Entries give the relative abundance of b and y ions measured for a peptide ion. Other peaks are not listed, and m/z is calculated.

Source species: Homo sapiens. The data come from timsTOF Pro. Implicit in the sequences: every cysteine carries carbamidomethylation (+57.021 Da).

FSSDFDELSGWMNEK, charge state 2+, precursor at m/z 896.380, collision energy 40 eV
mz:390.198 int:938 "y3" | mz:437.167 int:773 "b4" | mz:521.239 int:599 "y4" | mz:584.235 int:165 "b5" | mz:699.262 int:382 "b6" | mz:707.318 int:999 "y5" | mz:764.340 int:704 "y6" | mz:828.305 int:547 "b7" | mz:851.372 int:756 "y7" | mz:964.456 int:495 "y8"
mz:1028.421 int:565 "b9" | mz:1093.498 int:634 "y9" | mz:1208.525 int:391 "y10" | mz:1271.521 int:947 "b11" | mz:1355.594 int:330 "y11"

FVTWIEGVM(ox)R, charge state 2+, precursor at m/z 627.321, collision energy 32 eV
mz:478.244 int:372 "y4" | mz:534.271 int:372 "b4" | mz:607.287 int:518 "y5" | mz:720.371 int:999 "y6" | mz:906.450 int:343 "y7" | mz:1007.498 int:518 "y8"

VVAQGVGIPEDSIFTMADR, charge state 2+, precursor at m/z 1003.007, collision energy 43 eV
mz:270.181 int:666 "b3" | mz:361.183 int:948 "y3" | mz:398.240 int:692 "b4" | mz:455.261 int:521 "b5" | mz:492.223 int:580 "y4" | mz:554.330 int:999 "b6" | mz:611.351 int:529 "b7" | mz:724.435 int:939 "b8" | mz:740.340 int:777 "y6" | mz:940.456 int:427 "y8"
mz:1065.557 int:495 "b11" | mz:1281.578 int:845 "y11" | mz:1451.683 int:196 "y13"

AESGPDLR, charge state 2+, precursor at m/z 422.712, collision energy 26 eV
mz:288.203 int:851 "y2" | mz:403.230 int:773 "y3" | mz:500.283 int:382 "y4" | mz:557.304 int:999 "y5" | mz:644.336 int:780 "y6" | mz:773.379 int:585 "y7"

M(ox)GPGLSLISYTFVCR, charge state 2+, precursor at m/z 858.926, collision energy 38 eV
mz:472.222 int:816 "b5" | mz:672.339 int:707 "b7" | mz:682.334 int:695 "y5" | mz:785.423 int:999 "b8" | mz:845.397 int:597 "y6" | mz:872.455 int:134 "b9" | mz:932.429 int:719 "y7" | mz:1045.514 int:597 "y8" | mz:1158.598 int:548 "y9" | mz:1245.630 int:512 "y10"

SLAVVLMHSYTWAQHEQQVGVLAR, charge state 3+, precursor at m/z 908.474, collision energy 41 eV
mz:272.160 int:467 "b3" | mz:371.229 int:418 "b4" | mz:470.297 int:543 "b5" | mz:583.381 int:396 "b6" | mz:632.841 int:999 "y11²⁺" | mz:811.924 int:597 "y14²⁺" | mz:851.481 int:217 "b8" | mz:870.516 int:923 "y8" | mz:893.455 int:326 "y15²⁺" | mz:927.454 int:288 "b16²⁺"
mz:936.971 int:755 "y16²⁺" | mz:999.558 int:527 "y9" | mz:1071.021 int:614 "y18²⁺" | mz:1101.576 int:168 "b10" | mz:1127.563 int:576 "y19²⁺" | mz:1177.097 int:375 "y20²⁺" | mz:1226.631 int:765 "y21²⁺" | mz:1262.150 int:576 "y22²⁺"

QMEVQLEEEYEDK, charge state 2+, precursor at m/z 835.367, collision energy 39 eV
mz:262.140 int:999 "y2" | mz:389.149 int:451 "b3" | mz:391.182 int:850 "y3" | mz:488.217 int:581 "b4" | mz:683.288 int:230 "y5" | mz:729.360 int:240 "b6" | mz:812.331 int:159 "y6" | mz:941.373 int:538 "y7" | mz:1054.458 int:245 "y8" | mz:1182.516 int:226 "y9"
mz:1281.584 int:48 "y10" | mz:1408.594 int:341 "b11" | mz:1410.627 int:245 "y11"

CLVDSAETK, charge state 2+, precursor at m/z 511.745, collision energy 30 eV
mz:248.160 int:246 "y2" | mz:274.122 int:212 "b2" | mz:373.190 int:287 "b3" | mz:377.203 int:261 "y3" | mz:448.240 int:246 "y4" | mz:535.272 int:277 "y5" | mz:650.299 int:228 "y6" | mz:749.368 int:999 "y7" | mz:862.452 int:166 "y8"

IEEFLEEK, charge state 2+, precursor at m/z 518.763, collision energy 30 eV
mz:276.155 int:511 "y2" | mz:405.198 int:648 "y3" | mz:518.282 int:547 "y4" | mz:665.350 int:999 "y5" | mz:761.372 int:595 "b6" | mz:794.393 int:630 "y6" | mz:923.436 int:738 "y7"

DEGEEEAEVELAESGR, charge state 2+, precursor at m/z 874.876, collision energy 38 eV
mz:302.098 int:424 "b3" | mz:319.172 int:398 "y3" | mz:431.141 int:532 "b4" | mz:448.215 int:639 "y4" | mz:519.252 int:999 "y5" | mz:560.183 int:548 "b5" | mz:632.336 int:381 "y6" | mz:689.226 int:644 "b6" | mz:760.263 int:161 "b7" | mz:761.379 int:714 "y7"
mz:860.447 int:709 "y8" | mz:889.306 int:360 "b8" | mz:988.374 int:360 "b9" | mz:989.490 int:660 "y9" | mz:1060.527 int:360 "y10" | mz:1117.417 int:317 "b10" | mz:1189.570 int:317 "y11" | mz:1230.501 int:301 "b11" | mz:1318.612 int:215 "y12" | mz:1430.581 int:376 "b13"

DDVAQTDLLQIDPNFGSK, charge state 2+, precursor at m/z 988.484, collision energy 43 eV
mz:231.061 int:354 "b2" | mz:291.166 int:837 "y3" | mz:401.167 int:906 "b4" | mz:529.225 int:476 "b5" | mz:552.278 int:430 "y5" | mz:630.273 int:366 "b6" | mz:649.330 int:581 "y6" | mz:745.300 int:157 "b7" | mz:764.357 int:662 "y7" | mz:858.384 int:999 "b8"
mz:877.441 int:668 "y8" | mz:971.468 int:674 "b9" | mz:1005.500 int:447 "y9" | mz:1099.527 int:476 "b10" | mz:1118.584 int:412 "y10" | mz:1212.611 int:494 "b11" | mz:1447.743 int:325 "y13"

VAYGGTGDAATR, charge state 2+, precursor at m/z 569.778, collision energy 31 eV
mz:391.198 int:242 "b4" | mz:418.241 int:397 "y4" | mz:448.219 int:175 "b5" | mz:533.268 int:999 "y5" | mz:590.289 int:279 "y6" | mz:691.337 int:212 "y7" | mz:748.358 int:420 "y8" | mz:805.380 int:333 "y9" | mz:968.443 int:276 "y10" | mz:1039.480 int:340 "y11"